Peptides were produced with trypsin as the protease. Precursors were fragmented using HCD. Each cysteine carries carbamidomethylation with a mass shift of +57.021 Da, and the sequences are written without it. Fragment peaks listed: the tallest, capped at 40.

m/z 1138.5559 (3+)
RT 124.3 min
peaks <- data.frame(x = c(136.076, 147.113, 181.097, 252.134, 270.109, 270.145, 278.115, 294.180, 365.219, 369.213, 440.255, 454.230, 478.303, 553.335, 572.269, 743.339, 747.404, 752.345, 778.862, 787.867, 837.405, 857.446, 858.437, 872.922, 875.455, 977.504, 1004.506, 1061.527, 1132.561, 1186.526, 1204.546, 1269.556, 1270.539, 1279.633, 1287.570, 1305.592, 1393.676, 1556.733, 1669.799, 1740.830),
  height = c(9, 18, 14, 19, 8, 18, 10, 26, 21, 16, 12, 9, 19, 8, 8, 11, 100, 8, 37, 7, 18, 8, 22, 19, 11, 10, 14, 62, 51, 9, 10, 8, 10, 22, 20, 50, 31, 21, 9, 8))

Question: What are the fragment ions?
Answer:
* 147.113 = y1 +K
* 294.180 = y2 +F
* 365.219 = y3 +A
* 478.303 = y4 +L
* 747.404 = y7 +PGD
* 875.455 = y8 +Q
* 1004.506 = y9 +E
* 1061.527 = y10 +G
* 1132.561 = y11 +A
* 1279.633 = y12 +F
* 1393.676 = y13 +N
* 1556.733 = y14 +Y
* 572.269 = b6
* 1204.546 = b13
* 1305.592 = b14 +T
* 857.446 = y8-H2O
* 858.437 = y8-NH3
* 1186.526 = b13-H2O
* 1287.570 = b14-H2O
* 252.134 = ATP-H2O internal
* 270.109 = PGD internal
* 270.145 = ATP internal
* 278.115 = YN internal
* 369.213 = PTAV internal
* 454.230 = PGDLA internal
* 553.335 = PTAVAL internal
* 136.076 = Imm-Y

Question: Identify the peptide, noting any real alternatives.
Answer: TGLGNESTATNSATPTAVALYNFAGEQPGDLAFK
Match probability: 0.99

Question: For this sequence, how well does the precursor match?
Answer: theoretical_mz=1138.5547; error=+1.0 ppm.